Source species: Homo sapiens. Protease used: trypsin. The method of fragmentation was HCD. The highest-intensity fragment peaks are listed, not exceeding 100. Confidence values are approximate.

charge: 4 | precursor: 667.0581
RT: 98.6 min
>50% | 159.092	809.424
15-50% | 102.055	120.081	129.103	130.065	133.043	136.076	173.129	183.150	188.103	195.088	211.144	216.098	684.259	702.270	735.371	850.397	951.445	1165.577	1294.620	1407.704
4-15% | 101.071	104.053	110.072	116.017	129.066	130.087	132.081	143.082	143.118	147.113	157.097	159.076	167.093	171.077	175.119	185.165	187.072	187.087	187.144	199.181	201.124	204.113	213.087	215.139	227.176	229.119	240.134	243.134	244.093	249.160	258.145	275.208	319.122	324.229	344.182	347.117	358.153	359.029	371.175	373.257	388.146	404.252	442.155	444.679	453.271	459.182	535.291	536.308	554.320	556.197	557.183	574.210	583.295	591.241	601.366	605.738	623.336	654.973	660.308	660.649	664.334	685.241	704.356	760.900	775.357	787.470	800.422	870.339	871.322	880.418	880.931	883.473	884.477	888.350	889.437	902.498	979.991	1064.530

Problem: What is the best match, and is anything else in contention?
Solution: NTGDADQWC[Carbamidomethyl]PLLETLTDAEMEKK
Estimated probability: 99%
Other candidates: -

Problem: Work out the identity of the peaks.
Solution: 101.071 immonium Q; 102.055 immonium E; 104.053 immonium M; 129.103 y1-H2O+; 130.087 y1-NH3+; 133.043 immonium C(cam); 147.113 y1+; 159.076 internal TG; 159.092 immonium W; 183.150 internal PL-CO; 187.072 internal DA; 187.144 internal TL-CO; 188.103 a2+; 199.181 internal LL-CO; 211.144 internal PL; 215.139 internal TL; 216.098 b2+; 227.176 internal LL; 240.134 internal EK-H2O; 243.134 internal LE; 244.093 internal DQ; 258.145 internal EK; 275.208 y2+; 319.122 internal WC[Carbamidomethyl]-CO; 324.229 internal PLL; 344.182 internal LET; 347.117 internal WC[Carbamidomethyl]; 371.175 internal C[Carbamidomethyl]PL; 388.146 b4+; 404.252 y3+; 442.155 b5-NH3+; 453.271 internal PLLE; 459.182 b5+; 535.291 y4+; 554.320 internal PLLET; 556.197 b6-H2O+; 557.183 b6-NH3+; 574.210 b6+; 583.295 y10++; 664.334 y5+; 684.259 b7-H2O+; 685.241 b7-NH3+; 702.270 b7+; 704.356 y12++; 735.371 y6+; 760.900 y13++; 800.422 y14-H2O++; 809.424 y14++; 850.397 y7+; 870.339 b8-H2O+; 871.322 b8-NH3+; 880.931 y15-NH3++; 888.350 b8+; 889.437 y15++; 951.445 y8+; 1064.530 y9+; 1165.577 y10+; 1294.620 y11+; 1407.704 y12+

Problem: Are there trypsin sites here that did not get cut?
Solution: Yes: after K22 (1 in all).

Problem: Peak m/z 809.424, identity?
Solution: It is y14++ at m/z 809.424: the last 14 residues (PLLETLTDAEMEKK), charge 2+.

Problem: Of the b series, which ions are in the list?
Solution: b2, b4, b5, b6, b7 and b8.

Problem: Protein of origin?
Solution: SWI/SNF-related matrix-associated actin-dependent regulator of chromatin subfamily B member 1 (SMARCB1, Q12824), residues 342 to 364.